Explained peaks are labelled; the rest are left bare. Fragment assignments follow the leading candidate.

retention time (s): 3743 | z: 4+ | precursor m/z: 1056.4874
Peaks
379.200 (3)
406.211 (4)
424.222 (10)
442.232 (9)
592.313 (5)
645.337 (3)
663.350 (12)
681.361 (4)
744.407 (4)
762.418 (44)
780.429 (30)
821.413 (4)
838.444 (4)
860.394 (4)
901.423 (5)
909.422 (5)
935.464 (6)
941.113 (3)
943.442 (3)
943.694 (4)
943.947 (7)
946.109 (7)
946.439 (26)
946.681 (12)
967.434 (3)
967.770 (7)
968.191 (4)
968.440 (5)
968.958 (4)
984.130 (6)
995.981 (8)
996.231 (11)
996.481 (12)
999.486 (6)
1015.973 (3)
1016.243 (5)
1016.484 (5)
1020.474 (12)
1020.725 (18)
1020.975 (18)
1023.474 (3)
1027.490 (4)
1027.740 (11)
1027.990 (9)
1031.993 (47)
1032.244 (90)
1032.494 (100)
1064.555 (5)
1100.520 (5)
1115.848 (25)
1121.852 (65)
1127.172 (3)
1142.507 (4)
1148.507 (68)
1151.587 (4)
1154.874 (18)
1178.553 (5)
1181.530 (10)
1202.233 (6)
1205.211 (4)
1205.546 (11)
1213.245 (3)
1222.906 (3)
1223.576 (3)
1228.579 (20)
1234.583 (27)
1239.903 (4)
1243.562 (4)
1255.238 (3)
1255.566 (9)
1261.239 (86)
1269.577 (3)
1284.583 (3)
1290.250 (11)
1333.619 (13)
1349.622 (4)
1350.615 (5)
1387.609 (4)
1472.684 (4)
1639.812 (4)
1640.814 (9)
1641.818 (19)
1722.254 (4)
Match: no peptide assigned

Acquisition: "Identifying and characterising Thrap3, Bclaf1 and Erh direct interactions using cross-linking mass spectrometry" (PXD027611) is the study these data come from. The sample was prepared from Mus musculus. Experimental condition: strain: mouse embryonic stem cells; material: nuclear extract; treatment: DSSO cross-linking; extract: anti-ARID1A immunoprecipitation, high-pH reversed-phase fractionated. enzyme=trypsin. MS/MS on Orbitrap Fusion Lumos, fragmentation by CID.